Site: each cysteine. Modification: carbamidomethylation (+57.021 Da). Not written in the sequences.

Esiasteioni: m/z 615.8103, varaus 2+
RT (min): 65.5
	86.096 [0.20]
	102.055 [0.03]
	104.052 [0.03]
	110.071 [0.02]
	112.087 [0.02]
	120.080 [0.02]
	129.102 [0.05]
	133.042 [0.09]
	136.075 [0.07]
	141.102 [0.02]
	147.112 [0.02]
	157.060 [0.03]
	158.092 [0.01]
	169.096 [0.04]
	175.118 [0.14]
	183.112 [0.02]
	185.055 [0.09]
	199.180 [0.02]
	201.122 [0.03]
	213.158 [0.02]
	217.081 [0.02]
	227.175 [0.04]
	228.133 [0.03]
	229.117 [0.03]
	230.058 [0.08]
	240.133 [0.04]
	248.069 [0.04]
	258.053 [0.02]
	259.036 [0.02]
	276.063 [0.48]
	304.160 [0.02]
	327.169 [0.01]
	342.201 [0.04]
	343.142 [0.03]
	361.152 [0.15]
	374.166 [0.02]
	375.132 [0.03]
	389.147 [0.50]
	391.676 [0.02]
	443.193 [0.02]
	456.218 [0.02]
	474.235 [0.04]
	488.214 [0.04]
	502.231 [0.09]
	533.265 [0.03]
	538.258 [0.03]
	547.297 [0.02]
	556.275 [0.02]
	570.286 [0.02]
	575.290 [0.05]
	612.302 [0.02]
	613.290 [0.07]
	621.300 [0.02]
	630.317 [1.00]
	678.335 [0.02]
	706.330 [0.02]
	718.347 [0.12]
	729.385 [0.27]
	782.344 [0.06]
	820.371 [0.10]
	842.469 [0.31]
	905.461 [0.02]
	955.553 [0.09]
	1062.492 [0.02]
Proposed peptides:
* CDILVPAASER: almost certain, 99%
Modifications: only the fixed ones; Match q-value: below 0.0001; Residues whose order the peaks leave open: C1-D2, A7-S9
Fragment assignments:
- 86.096: immonium L/I
- 102.055: immonium E
- 112.087: immonium R-NH3
- 133.042: a(1)
- 141.102: internal-PA-CO
- 158.092: y(1)-NH3
- 169.096: internal-PA
- 175.118: y(1)
- 199.180: internal-IL-CO
- 201.122: internal-DI-CO
- 213.158: internal-LV
- 217.081: internal-SE
- 227.175: internal-IL
- 229.117: internal-DI
- 240.133: internal-PAA
- 248.069: a(2)
- 258.053: b(2)-H2O
- 276.063: b(2)
- 304.160: y(2)
- 342.201: internal-DIL
- 361.152: a(3)
- 374.166: y(3)-NH3
- 389.147: b(3)
- 474.235: a(4)
- 502.231: b(4)
- 533.265: y(5)
- 612.302: y(6)-H2O
- 613.290: y(6)-NH3
- 630.317: y(6)
- 729.385: y(7)
- 842.469: y(8)
- 955.553: y(9)

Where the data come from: Sample organism: Mytilus edulis. Digested with trypsin. MS used: Q Exactive.